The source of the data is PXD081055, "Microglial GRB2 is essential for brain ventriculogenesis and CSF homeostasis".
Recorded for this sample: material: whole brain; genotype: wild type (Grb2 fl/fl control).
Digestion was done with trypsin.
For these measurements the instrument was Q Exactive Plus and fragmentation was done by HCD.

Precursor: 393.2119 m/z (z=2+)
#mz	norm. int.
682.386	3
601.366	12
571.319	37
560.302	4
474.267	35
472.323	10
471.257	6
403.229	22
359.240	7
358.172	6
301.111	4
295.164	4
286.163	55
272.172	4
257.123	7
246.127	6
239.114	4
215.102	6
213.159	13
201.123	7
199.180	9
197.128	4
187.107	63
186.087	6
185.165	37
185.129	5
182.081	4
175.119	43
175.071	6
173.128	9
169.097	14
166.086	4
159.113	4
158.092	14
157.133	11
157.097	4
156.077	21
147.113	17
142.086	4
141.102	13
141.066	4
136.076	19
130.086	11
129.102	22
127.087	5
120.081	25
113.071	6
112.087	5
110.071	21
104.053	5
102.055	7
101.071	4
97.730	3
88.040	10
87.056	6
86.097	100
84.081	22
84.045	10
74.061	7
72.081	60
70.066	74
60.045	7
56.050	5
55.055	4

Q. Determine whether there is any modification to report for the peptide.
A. No reportable modification.

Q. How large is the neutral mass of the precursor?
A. 784.409 Da, which is the difference m/z − 1.00728 multiplied by 2.

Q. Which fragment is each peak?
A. 175.119 [y1], 403.229 [y3], 474.267 [y4], 571.319 [y5], 286.163 [y5^2+], 215.102 [b2], 158.092 [y1-17], 88.040 [a1], 187.107 [a2], 141.102 [internal-PA-28], 157.133 [internal-AL-28], 169.097 [internal-PA], 185.129 [internal-AL], 197.128 [internal-VP], 70.066 [P immonium], 72.081 [V immonium], 86.097 [L/I immonium], 112.087 [R-17 immonium]

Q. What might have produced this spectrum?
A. DVPALDR - 0.95

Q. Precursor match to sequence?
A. m/z calculated: 393.2112. Resulting error: +1.7 ppm.

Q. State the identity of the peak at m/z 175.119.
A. That peak, m/z 175.119, is y1: the last residue (R), charge 1+.

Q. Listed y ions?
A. y1, y3, y4 and y5.

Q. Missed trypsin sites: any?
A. No missed cleavages.